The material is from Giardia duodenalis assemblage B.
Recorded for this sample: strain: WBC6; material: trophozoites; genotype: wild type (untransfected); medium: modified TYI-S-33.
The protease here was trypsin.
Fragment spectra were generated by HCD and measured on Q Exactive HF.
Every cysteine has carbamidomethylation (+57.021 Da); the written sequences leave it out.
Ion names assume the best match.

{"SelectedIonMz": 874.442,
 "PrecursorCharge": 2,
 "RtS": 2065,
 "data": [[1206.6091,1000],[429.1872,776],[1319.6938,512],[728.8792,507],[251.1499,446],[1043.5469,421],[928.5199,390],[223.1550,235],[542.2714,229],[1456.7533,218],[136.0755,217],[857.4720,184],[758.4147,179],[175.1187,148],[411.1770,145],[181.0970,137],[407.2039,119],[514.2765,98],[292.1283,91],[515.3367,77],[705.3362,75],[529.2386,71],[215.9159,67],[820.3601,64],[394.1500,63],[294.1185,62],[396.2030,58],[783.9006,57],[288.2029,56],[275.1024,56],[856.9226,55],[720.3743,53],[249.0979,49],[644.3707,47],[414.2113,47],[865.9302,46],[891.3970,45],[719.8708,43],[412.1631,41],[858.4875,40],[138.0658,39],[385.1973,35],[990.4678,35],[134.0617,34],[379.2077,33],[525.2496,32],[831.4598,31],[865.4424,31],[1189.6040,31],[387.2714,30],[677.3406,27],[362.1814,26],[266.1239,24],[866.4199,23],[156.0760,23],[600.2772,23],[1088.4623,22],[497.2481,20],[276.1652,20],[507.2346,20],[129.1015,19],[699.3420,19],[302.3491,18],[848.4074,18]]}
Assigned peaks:
y(1)	175.1187
y(2)	288.2029
y(3)	387.2714
y(5)	644.3707
y(6)	758.4147
y(8)	928.5199
y(9)	1043.5469
y(10)	1206.6091
y(11)	1319.6938
y(12)	1456.7533
y(12)^2	728.8792
b(2)	292.1283
b(3)	429.1872
b(4)	542.2714
b(5)	705.3362
b(6)	820.3601
b(7)	891.3970
b(8)	990.4678
y(12)-18^2	719.8708
y(13)-18^2	783.9006
b(2)-17	275.1024
b(3)-18	411.1770
b(3)-17	412.1631
b(4)-17	525.2496
a(4)	514.2765
a(5)	677.3406
p-18^2	865.4424
p-17^2	865.9302
int HL-28	223.1550
int HL	251.1499
int QH	266.1239
int QHL	379.2077
int HLY	414.2113
int HLYD	529.2386
immonium Y	136.0755
y(12)-18^2 M+1	720.3743
Likeliest peptide: YQHLYDAVNEQVLR (99%)
Molecular formula: C78H118N22O24
Theoretical neutral mass: 1746.8689 Da
Explained intensity: 83%
Cleavages seen: 11 of 13
Protein: SALP-1/ Assemblin/beta giardin family protein (QR46_1406, A0A132NY22)
Organism: Giardia duodenalis
Neutral mass: 1746.869 Da